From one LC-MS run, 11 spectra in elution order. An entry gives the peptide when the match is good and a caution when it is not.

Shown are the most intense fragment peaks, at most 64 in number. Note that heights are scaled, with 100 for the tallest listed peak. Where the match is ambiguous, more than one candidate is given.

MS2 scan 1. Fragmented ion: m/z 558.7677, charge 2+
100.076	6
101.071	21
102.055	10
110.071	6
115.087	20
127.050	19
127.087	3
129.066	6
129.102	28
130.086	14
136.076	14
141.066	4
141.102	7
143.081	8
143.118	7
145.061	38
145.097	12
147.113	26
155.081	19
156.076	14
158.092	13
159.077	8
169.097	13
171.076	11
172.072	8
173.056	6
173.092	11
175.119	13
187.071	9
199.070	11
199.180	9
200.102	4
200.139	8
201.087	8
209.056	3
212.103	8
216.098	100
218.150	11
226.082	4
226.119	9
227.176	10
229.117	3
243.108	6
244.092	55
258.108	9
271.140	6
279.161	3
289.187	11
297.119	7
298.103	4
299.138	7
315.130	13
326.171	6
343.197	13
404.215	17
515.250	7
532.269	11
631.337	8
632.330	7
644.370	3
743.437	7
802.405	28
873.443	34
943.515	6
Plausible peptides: {"[+57.0215]-DAAGNVQDAAK": "75%", "D[+57.0215]AAGNVQDAAK": "10%"}
Protein: Antifreeze protein (D9Q98_007843, A0A9D4THP8)
Matched peaks, taking the likeliest candidate: {"y1": 147.11, "y2": 218.15, "y3": 289.19, "y4": 404.22, "y5": 532.27, "y6": 631.34, "y8": 802.41, "y9": 873.44, "b1": 173.06, "b2": 244.09, "b3": 315.13, "y1-18": 129.10, "y1-17": 130.09, "y2-18": 200.14, "y5-17": 515.25, "b2-18": 226.08, "b3-18": 297.12, "a1": 145.06, "a2": 216.10, "int. AA-28": 115.09, "int. AG": 129.07, "int. AA": 143.08, "int. DA-28": 159.08, "int. GN": 172.07, "int. DA": 187.07, "int. AAG": 200.10, "int. AGN": 243.11, "int. DAA": 258.11, "int. GNV": 271.14, "Q immonium": 101.07}

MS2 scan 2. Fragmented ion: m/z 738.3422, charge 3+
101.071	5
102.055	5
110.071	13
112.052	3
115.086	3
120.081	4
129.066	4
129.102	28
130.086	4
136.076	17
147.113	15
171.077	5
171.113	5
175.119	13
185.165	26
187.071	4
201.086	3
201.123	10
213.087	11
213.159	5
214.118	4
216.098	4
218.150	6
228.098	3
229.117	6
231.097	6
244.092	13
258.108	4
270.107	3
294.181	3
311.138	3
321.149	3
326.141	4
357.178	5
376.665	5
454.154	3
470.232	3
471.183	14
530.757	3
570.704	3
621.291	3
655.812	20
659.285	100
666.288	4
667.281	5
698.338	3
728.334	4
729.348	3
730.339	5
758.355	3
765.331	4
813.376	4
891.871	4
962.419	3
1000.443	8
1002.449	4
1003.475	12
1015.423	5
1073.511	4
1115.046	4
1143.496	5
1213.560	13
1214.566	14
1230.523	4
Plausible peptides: {"VLPDGSNPTTSGASDDEVHDAK isolated at M+1": "99%"}
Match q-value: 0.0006
Protein: Rhodanese domain-containing protein (D9Q98_002196, A0A9D4Z011)
Matched peaks: {"y1": 147.11, "y2": 218.15, "y4": 470.23, "y6": 698.34, "y7": 813.38, "y9": 1015.42, "y11": 1143.50, "y12": 1230.52, "y13^2": 666.29, "y15^2": 765.33, "y20^2": 1000.44, "y20^3": 667.28, "b2": 213.16, "y1-18": 129.10, "y1-17": 130.09, "y2-17": 201.12, "a2": 185.17, "int. SGA": 216.10, "int. PDG": 270.11, "int. PDGSN": 471.18, "E immonium": 102.06, "H immonium": 110.07}

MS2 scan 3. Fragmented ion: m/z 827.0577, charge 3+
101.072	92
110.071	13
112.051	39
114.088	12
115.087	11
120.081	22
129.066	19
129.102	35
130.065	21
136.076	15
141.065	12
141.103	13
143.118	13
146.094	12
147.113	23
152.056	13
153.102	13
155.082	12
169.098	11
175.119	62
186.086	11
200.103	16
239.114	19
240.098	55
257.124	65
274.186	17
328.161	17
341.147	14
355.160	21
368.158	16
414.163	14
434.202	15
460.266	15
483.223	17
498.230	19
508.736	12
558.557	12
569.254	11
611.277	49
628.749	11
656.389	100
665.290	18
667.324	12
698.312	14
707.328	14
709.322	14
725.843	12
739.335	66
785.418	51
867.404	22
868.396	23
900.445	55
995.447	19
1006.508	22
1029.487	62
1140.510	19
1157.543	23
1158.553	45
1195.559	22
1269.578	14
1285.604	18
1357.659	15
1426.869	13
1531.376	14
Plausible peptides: {"[+57.0215]-APEQQQQQQAQQEDEPVWVR": "60%", "APE[+57.0215]QQQQQQAQQEDEPVWVR": "10%"}
Matched peaks, taking the likeliest candidate: {"y1": 175.12, "y2": 274.19, "y3": 460.27, "y5": 656.39, "y6": 785.42, "y7": 900.45, "y8": 1029.49, "y9": 1157.54, "y10": 1285.60, "b1": 129.07, "b3": 355.16, "b4": 483.22, "b5": 611.28, "b6": 739.34, "b7": 867.40, "b8": 995.45, "y9-17": 1140.51, "a1": 101.07, "int. QA": 200.10, "int. QQ": 257.12, "int. QQA": 328.16}

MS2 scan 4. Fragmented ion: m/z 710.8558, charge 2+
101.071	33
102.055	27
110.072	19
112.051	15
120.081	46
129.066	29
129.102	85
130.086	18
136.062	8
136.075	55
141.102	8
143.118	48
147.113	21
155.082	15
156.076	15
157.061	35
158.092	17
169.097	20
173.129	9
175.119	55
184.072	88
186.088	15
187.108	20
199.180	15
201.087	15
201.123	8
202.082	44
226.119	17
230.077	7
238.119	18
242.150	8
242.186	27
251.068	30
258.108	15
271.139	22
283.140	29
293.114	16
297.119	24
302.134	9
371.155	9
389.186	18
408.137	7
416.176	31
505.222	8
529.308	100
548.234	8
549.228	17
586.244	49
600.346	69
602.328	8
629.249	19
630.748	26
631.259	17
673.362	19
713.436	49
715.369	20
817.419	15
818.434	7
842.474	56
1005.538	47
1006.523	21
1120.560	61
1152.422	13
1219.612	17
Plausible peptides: {"[+57.0215]-GSVDYELAPGSLR": "70%"}
Matched peaks: {"y1": 175.12, "y5": 529.31, "y6": 600.35, "y7": 713.44, "y8": 842.47, "y9": 1005.54, "y10": 1120.56, "b2": 202.08, "b4": 416.18, "y1-17": 158.09, "b2-18": 184.07, "b3-18": 283.14, "int. AP-28": 141.10, "int. PG": 155.08, "int. AP": 169.10, "int. SL-28": 173.13, "int. SV": 187.11, "int. SL": 201.12, "int. APG": 226.12, "int. YE": 293.11, "int. SVD": 302.13, "int. DYE": 408.14, "E immonium": 102.06, "Y immonium": 136.08}

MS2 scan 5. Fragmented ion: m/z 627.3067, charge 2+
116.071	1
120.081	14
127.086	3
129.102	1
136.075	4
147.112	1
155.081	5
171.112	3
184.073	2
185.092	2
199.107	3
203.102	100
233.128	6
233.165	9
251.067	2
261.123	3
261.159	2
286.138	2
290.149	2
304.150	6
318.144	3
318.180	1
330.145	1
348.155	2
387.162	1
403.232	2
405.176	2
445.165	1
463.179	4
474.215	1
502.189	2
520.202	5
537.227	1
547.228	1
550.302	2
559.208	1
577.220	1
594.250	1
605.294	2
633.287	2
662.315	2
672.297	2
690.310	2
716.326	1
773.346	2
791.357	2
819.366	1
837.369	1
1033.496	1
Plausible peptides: {"FLGPYSDGLTPS": "80%"}
Matched peaks: {"y2": 203.10, "y3": 304.15, "b2": 261.16, "b3": 318.18, "b8": 837.37, "y2-18": 185.09, "y3-18": 286.14, "b8-18": 819.37, "b10-18": 1033.50, "a2": 233.17, "int. GP-28": 127.09, "int. GP": 155.08, "int. LG": 171.11, "int. TP": 199.11, "int. PY-28": 233.13, "int. PY": 261.12, "int. GPY": 318.14, "int. PYS-18": 330.15, "int. PYS": 348.16, "int. GPYS": 405.18, "int. PYSD": 463.18, "int. PYSDG": 520.20, "int. PYSDGL": 633.29, "F immonium": 120.08, "Y immonium": 136.08}

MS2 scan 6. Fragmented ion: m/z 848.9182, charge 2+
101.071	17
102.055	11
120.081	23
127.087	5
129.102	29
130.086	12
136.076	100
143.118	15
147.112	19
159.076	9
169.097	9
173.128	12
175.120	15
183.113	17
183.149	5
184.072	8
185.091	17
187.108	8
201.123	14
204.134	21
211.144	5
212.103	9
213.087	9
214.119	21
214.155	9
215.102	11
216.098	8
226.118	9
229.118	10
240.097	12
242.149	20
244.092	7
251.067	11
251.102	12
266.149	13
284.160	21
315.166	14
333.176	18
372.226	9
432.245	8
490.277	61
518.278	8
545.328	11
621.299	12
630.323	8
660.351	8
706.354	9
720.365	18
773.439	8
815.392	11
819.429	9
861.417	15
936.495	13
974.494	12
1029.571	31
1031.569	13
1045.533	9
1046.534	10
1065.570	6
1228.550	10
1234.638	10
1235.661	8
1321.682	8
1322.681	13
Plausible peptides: {"VDYSSDPLLTDPAFR isolated at M+1": "85%"}
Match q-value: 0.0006
Protein: Pyruvate phosphate dikinase AMP/ATP-binding domain-containing protein (D9Q98_005110, A0A9D4TNP1)
Matched peaks: {"y1": 175.12, "y4": 490.28, "y6": 706.35, "y7": 819.43, "y9": 1029.57, "b2": 215.10, "a2": 187.11, "F immonium": 120.08, "Y immonium": 136.08}

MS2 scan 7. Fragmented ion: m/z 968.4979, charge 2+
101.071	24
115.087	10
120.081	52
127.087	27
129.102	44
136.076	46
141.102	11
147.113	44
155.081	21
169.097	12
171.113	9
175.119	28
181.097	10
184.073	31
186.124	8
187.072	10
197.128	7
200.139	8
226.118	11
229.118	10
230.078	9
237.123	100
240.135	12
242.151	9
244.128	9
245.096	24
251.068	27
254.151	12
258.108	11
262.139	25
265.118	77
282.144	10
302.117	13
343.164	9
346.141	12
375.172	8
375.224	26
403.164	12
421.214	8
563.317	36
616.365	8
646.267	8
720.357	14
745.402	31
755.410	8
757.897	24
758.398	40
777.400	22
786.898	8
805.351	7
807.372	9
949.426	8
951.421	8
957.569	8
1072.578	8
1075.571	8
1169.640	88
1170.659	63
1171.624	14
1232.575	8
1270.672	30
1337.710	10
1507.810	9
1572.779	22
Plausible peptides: {"TYVGPM[+15.9949]TPDLVEQILDK isolated at M+1": "98%"}
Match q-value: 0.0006
Protein: Carbamoyl phosphate synthase arginine-specific large chain, chloroplastic (D9Q98_008071, A0A9D4YTS2)
Matched peaks: {"y1": 147.11, "y2": 262.14, "y3": 375.22, "y5": 616.37, "y6": 745.40, "y8": 957.57, "y9": 1072.58, "y10": 1169.64, "y11": 1270.67, "y13^2": 757.90, "b2": 265.12, "b4": 421.21, "y1-18": 129.10, "y2-18": 244.13, "y14-18^2": 777.40, "a2": 237.12, "int. GP-28": 127.09, "int. GP": 155.08, "int. DL": 229.12, "int. QI": 242.15, "int. PM[+15.9949]": 245.10, "int. VGP": 254.15, "int. EQ": 258.11, "int. GPM[+15.9949]": 302.12, "int. PM[+15.9949]T": 346.14, "int. GPM[+15.9949]T": 403.16, "Q immonium": 101.07, "Y immonium": 136.08, "y13^2 isotope": 758.40}

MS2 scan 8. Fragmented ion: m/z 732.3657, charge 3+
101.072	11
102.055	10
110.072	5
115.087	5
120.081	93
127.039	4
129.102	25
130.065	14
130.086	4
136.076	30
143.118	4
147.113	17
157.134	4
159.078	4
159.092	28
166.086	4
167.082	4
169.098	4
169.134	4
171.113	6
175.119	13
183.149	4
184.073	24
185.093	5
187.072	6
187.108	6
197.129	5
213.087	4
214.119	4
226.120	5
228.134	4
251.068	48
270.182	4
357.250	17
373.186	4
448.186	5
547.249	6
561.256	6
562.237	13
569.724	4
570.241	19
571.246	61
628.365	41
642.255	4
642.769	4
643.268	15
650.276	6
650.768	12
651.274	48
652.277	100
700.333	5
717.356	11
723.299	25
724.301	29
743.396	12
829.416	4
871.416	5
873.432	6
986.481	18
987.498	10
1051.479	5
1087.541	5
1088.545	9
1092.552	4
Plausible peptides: {"FGENVAVVGSFTGWDPSSPLK isolated at M+1": "99%"}
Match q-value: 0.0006
Protein: CBM20 domain-containing protein (D9Q98_005918, A0A9D4Z0V3)
Matched peaks: {"y1": 147.11, "y3": 357.25, "y6": 628.37, "y7": 743.40, "y9": 986.48, "y10": 1087.54, "b4": 448.19, "b5": 547.25, "b7": 717.36, "y1-18": 129.10, "y1-17": 130.09, "b7-17": 700.33, "int. VAV": 270.18, "E immonium": 102.06, "F immonium": 120.08, "W immonium": 159.09, "y10 isotope": 1088.55}

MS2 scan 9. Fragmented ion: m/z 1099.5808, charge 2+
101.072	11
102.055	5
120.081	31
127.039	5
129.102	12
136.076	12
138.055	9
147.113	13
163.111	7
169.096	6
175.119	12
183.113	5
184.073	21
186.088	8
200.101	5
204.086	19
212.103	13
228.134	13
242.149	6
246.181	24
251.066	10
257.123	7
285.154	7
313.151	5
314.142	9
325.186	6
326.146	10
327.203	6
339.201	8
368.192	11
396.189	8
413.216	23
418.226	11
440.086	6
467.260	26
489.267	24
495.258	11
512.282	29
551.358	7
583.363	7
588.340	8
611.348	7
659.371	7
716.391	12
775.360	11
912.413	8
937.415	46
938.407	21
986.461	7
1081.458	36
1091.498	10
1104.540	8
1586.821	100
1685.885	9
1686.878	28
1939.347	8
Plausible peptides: {"VGAGQVVPGLDEGLLTMATGGVR isolated at M+1": "90%"}
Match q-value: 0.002
Protein: peptidylprolyl isomerase (D9Q98_002957, A0A9D4YZL8)
Matched peaks: {"y1": 175.12, "y16": 1586.82, "y17": 1685.89, "b3": 228.13, "b4": 285.15, "b5": 413.22, "b6": 512.28, "b7": 611.35, "b5-17": 396.19, "b6-17": 495.26, "a2": 129.10, "int. GAG": 186.09, "int. AGQ": 257.12, "int. QVV": 327.20, "Q immonium": 101.07, "E immonium": 102.06, "y17 isotope": 1686.88}

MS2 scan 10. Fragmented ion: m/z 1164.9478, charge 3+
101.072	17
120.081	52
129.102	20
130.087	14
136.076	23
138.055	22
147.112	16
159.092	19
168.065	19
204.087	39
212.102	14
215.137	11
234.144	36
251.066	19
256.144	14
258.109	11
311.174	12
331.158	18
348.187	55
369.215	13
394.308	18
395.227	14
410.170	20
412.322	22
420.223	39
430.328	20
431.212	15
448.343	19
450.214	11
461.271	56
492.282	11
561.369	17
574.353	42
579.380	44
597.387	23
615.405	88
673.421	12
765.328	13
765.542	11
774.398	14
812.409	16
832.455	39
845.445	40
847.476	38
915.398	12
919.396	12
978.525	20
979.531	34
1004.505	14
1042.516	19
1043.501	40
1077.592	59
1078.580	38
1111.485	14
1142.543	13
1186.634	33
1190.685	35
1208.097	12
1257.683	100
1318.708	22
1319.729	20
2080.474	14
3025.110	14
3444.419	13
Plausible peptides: {"LPTTPPPQPGTVAPWTTEQTAQ[+0.9840]IVMSSVLLNSK isolated at M+2": "50%", "LPTTPPPQPGTVAPWTTEQTAQIVMSSVLLNSK isolated at M+3": "35%"}
Protein: RRM domain-containing protein (D9Q98_003629, A0A9D4TUE1)
Matched peaks, taking the likeliest candidate: {"y1": 147.11, "y2": 234.14, "y3": 348.19, "y4": 461.27, "y5": 574.35, "y6": 673.42, "y8": 847.48, "y9": 978.53, "y10": 1077.59, "y11": 1190.69, "y12": 1319.73, "b8": 832.46, "b12": 1186.63, "b13": 1257.68, "y1-18": 129.10, "y1-17": 130.09, "y3-17": 331.16, "b4-18": 395.23, "b5-18": 492.28, "int. TVAP": 369.22, "int. PPPQ": 420.22, "Q immonium": 101.07, "W immonium": 159.09, "y9 isotope": 979.53}

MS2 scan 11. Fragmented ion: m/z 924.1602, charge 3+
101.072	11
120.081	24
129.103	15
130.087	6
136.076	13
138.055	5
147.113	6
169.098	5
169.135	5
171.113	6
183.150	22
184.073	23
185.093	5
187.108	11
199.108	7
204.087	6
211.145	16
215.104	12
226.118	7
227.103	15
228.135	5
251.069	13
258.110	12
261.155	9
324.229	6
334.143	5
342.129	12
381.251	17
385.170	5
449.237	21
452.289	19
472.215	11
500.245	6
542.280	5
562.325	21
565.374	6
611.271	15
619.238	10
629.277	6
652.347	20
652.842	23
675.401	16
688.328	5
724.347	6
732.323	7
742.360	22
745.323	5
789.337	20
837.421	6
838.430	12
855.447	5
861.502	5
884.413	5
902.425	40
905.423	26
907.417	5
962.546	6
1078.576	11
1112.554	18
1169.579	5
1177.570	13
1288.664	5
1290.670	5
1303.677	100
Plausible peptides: {"DVQEM[+15.9949]LGIPLLGAIPEDTSVIISTNK isolated at M+1": "99%"}
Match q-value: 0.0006
Protein: Putative septum site-determining protein MinD (minD, P56346)
Matched peaks: {"y1": 147.11, "y2": 261.16, "y4": 449.24, "y5": 562.33, "y6": 675.40, "y8": 861.50, "y9": 962.55, "y12": 1303.68, "y12^2": 652.35, "b2": 215.10, "b5": 619.24, "b6": 732.32, "b7": 789.34, "b8": 902.43, "b10": 1112.55, "y1-18": 129.10, "y1-17": 130.09, "b8-64": 838.43, "b8-18": 884.41, "a2": 187.11, "int. LG": 171.11, "int. IP-28": 183.15, "int. PE-28": 199.11, "int. IP": 211.15, "int. PE": 227.10, "int. VQ": 228.14, "int. QE": 258.11, "int. IPL": 324.23, "int. PED": 342.13, "int. LGIP": 381.25, "int. PLLGA": 452.29, "int. PLLGAI": 565.37, "int. PEDTSV": 629.28, "Q immonium": 101.07, "y12^2 isotope": 652.84}

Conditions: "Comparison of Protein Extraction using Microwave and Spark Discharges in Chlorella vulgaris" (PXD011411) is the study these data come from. Taxon: Chlorella vulgaris. The study compares protein extraction from the green alga Chlorella vulgaris by classical microwave treatment and by a self-developed spark discharge (plasma), and looks at protein modifications to judge which method is gentler. Proteins were recovered from the supernatant and the pellet, processed either directly after treatment or after 2 h incubation on ice. Proteolytic enzyme: trypsin. For these measurements the instrument was Q Exactive and fragmentation was done by HCD.